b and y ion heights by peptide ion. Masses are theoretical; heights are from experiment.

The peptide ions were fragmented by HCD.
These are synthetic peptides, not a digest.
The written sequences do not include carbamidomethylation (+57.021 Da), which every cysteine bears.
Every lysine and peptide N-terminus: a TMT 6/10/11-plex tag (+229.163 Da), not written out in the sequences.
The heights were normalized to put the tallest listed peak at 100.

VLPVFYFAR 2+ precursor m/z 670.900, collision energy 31
175.119	47	y1
246.156	5	y2
329.239	100	b1
442.323	91	b2
450.242	3	y7 2+
506.784	2	y8 2+
539.375	3	b3
556.288	4	y4
638.444	26	b4
703.356	6	y5
785.512	43	b5
802.425	4	y6
899.477	90	y7
948.576	26	b6
1012.561	57	y8
1095.644	11	b7
1166.681	11	b8

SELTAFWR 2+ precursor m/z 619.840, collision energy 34
175.119	100	y1
317.202	17	b1
446.245	33	b2
559.329	17	b3
660.377	33	b4
731.414	83	b5
793.436	17	y6
878.482	83	b6

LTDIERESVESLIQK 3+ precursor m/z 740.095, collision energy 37
252.671	2	y2 2+
309.213	3	y3 2+
343.254	36	b1
376.276	88	y1
444.302	12	b2
479.282	17	b6 2+
504.334	74	y2
543.803	9	b7 2+
559.329	88	b3
587.319	10	b8 2+
617.418	52	y3
636.854	5	b9 2+
672.413	21	b4
701.375	45	b10 2+
709.414	33	y10 2+
730.502	14	y4
744.891	36	b11 2+
773.936	7	y11 2+
801.456	60	b5
817.534	47	y5
830.478	100	y12 2+
857.975	28	b13 2+
887.991	9	y13 2+
922.004	22	b14 2+
938.515	40	y14 2+
946.577	21	y6
957.557	3	b6
1045.646	7	y7
1086.599	2	b7
1132.677	10	y8
1261.720	10	y9
1401.742	5	b10
1488.774	3	b11
1601.858	5	b12
1714.943	5	b13

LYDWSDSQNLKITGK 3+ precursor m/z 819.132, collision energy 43
343.254	84	b1
376.276	25	y1
433.297	39	y2
502.847	5	y5 2+
506.318	23	b2
534.345	48	y3
559.389	3	y6 2+
616.411	3	y7 2+
621.345	100	b3
647.429	25	y4
723.956	4	y9 2+
807.424	9	b4
894.456	5	b5
904.983	1	b11 2+
1004.687	3	y5
1009.483	16	b6
1096.515	3	b7
1224.573	2	b8
1231.814	1	y7
1338.616	3	b9

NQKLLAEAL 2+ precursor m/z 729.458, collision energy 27
203.139	2	y2
332.182	1	y3
344.213	3	b1
471.810	12	b4 2+
472.272	1	b2
528.352	35	b5 2+
563.871	38	b6 2+
628.392	100	b7 2+
663.911	98	b8 2+
942.614	2	b4
986.645	2	y7
1055.698	1	b5
1126.735	1	b6

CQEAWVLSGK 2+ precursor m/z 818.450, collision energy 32
376.276	25	y1
390.201	49	b1
433.297	49	y2
518.259	30	b2
520.329	87	y3
633.413	100	y4
647.302	83	b3
718.339	95	b4
732.482	71	y5
904.418	99	b5
918.561	58	y6
989.598	49	y7
1003.487	93	b6
1116.571	54	b7
1118.641	24	y8
1203.603	20	b8
1246.699	25	y9
1260.624	6	b9

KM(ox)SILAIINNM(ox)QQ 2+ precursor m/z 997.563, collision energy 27
147.076	7	y1
275.135	22	y2
422.170	27	y3
536.213	24	y4
559.854	18	b6 2+
587.428	11	b1
616.396	33	b7 2+
650.256	29	y5
672.938	27	b8 2+
729.960	20	b9 2+
734.464	3	b2
763.340	23	y6
786.981	39	b10 2+
821.496	3	b3
860.499	47	b11 2+
876.424	10	y7
924.528	100	b12 2+
934.580	21	b4
947.461	8	y8
1047.664	23	b5
1060.546	7	y9
1118.701	30	b6
1231.785	49	b7
1344.869	50	b8
1458.912	19	b9
1572.955	6	b10
1719.990	3	b11

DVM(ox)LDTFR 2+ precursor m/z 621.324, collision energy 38
175.119	53	y1
322.187	10	y2
345.197	41	b1
423.235	100	y3
444.266	22	b2
538.262	4	y4
591.301	10	b3
651.346	5	y5
704.385	2	b4
819.412	12	b5
897.450	2	y7
920.460	3	b6